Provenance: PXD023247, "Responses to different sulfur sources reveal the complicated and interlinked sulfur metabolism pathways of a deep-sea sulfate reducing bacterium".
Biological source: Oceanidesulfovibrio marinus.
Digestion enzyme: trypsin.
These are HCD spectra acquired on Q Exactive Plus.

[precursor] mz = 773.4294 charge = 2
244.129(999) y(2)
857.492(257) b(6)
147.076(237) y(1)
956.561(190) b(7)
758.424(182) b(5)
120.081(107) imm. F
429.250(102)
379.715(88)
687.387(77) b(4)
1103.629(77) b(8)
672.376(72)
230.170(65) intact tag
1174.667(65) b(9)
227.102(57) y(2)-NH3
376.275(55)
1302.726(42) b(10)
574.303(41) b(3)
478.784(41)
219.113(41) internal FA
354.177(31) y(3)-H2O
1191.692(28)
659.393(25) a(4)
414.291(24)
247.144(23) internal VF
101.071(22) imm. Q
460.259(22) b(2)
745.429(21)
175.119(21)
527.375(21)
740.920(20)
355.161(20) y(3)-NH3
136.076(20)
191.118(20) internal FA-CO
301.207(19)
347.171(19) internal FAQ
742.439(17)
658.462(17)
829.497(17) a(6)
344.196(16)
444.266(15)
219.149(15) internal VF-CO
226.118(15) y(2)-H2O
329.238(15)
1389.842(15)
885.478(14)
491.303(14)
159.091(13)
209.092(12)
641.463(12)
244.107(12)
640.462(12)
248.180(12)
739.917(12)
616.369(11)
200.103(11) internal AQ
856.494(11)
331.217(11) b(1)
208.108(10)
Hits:
1. [TMT6plex]-TENIAVVFAQPQ: 99%
Modifications: a TMT 6/10/11-plex tag on the N-terminus | Precursor error: +2.7 ppm | Share of listed intensity explained: 78% | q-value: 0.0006 | Precursor neutral mass: 1544.844 Da | Termini: one end was not made by the enzyme | Order not shown by the fragments: none